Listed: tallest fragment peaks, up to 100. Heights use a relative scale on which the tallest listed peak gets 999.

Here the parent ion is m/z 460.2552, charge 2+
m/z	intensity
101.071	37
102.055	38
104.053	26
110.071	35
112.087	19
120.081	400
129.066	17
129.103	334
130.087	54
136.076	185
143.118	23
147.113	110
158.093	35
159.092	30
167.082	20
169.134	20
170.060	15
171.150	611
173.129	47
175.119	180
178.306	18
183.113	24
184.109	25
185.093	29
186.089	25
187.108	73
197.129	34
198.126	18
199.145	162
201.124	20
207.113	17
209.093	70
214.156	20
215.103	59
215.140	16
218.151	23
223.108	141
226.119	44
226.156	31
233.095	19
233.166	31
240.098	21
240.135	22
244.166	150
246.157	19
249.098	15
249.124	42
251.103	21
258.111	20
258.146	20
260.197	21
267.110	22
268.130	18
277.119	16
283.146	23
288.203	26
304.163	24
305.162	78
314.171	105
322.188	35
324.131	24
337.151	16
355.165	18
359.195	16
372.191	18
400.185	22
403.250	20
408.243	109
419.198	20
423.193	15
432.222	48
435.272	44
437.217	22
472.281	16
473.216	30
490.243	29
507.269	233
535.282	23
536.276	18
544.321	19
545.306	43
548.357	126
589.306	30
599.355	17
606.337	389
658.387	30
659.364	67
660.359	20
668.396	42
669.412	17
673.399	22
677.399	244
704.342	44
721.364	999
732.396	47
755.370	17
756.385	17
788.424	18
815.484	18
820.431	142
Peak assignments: 101.071 (Imm-Q); 112.087 (Imm-R-NH3); 120.081 (Imm-F); 158.093 (y1-NH3); 171.150 (a2); 175.119 (y1); 186.089 (GQ internal); 187.108 (VN(+0.98)-CO internal); 199.145 (b2); 215.103 (VN(+0.98) internal); 305.162 (y2-NH3); 314.171 (b3); 322.188 (y2); 400.185 (N(+0.98)VGQ internal); 432.222 (VGQF internal); 490.243 (y4-NH3); 507.269 (y4); 589.306 (y5-NH3); 606.337 (y5); 704.342 (y6-NH3); 721.364 (y6); 820.431 (y7)
Ranking: {"VVN(+0.98)VGQFR": "confident"}
Error: +3.8 ppm | Matched intensity: 54% | Bond coverage: 6 of 7 | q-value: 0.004 | Observed mass: 918.496 Da | Stretches of unproven order: G5-Q6

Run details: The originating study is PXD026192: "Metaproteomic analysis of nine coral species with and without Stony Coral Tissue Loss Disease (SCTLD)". Conditions of this sample: organism: Pseudodiploria clivosa; material: coral nubbin (tissue with skeleton). Digestion enzyme: trypsin. For these measurements the instrument was Orbitrap Fusion Lumos.